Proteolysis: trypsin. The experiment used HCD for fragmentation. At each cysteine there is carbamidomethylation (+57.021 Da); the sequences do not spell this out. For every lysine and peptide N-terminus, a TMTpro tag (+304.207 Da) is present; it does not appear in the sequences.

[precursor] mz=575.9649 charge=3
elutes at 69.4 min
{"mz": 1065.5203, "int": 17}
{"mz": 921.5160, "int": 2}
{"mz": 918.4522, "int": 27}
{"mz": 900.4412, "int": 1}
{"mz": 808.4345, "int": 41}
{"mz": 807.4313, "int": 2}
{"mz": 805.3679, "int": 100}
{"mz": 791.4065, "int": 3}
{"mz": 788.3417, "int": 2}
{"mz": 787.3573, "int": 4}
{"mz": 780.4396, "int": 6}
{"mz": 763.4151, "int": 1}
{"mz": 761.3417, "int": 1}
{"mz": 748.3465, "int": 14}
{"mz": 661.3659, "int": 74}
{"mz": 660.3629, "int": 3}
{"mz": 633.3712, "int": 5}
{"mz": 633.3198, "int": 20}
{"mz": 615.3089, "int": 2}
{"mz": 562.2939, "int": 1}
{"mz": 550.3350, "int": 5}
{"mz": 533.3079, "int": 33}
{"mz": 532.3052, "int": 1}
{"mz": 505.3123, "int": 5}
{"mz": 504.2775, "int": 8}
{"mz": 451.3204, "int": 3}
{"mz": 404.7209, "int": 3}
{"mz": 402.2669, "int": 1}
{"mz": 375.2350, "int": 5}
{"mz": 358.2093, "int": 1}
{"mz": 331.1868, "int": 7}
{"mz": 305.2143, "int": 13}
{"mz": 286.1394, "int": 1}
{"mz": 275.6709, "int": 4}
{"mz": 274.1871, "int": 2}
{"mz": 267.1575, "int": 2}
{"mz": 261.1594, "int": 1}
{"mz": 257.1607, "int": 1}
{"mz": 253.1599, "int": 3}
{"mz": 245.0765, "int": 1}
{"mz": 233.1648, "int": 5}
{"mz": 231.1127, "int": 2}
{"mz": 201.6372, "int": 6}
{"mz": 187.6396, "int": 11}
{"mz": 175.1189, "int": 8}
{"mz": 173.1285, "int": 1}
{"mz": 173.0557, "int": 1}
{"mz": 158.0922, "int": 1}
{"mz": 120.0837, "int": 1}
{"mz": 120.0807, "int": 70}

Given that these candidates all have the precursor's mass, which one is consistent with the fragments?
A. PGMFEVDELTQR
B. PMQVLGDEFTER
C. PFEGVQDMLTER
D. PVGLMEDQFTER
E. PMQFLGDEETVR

Pick E, PMQFLGDEETVR.

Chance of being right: 99%
Identified fragments:
| m/z | ion |
|---|---|
| 175.12 | y1 |
| 274.19 | y2 |
| 375.24 | y3 |
| 504.28 | y4 |
| 633.32 | y5 |
| 748.35 | y6 |
| 805.37 | y7 |
| 918.45 | y8 |
| 1065.52 | y9 |
| 402.27 | b1 |
| 533.31 | b2 |
| 661.37 | b3 |
| 808.43 | b4 |
| 921.52 | b5 |
| 158.09 | y1-NH3 |
| 257.16 | y2-NH3 |
| 358.21 | y3-NH3 |
| 615.31 | y5-H2O |
| 787.36 | y7-H2O |
| 788.34 | y7-NH3 |
| 900.44 | y8-H2O |
| 791.41 | b4-NH3 |
| 505.31 | a2 |
| 633.37 | a3 |
| 780.44 | a4 |
| 173.06 | internal-GD |
| 233.16 | internal-FL-CO |
| 245.08 | internal-DE |
| 261.16 | internal-FL |
| 286.14 | internal-LGD |
| 120.08 | imm(F) |
| 305.21 | cleaved tag |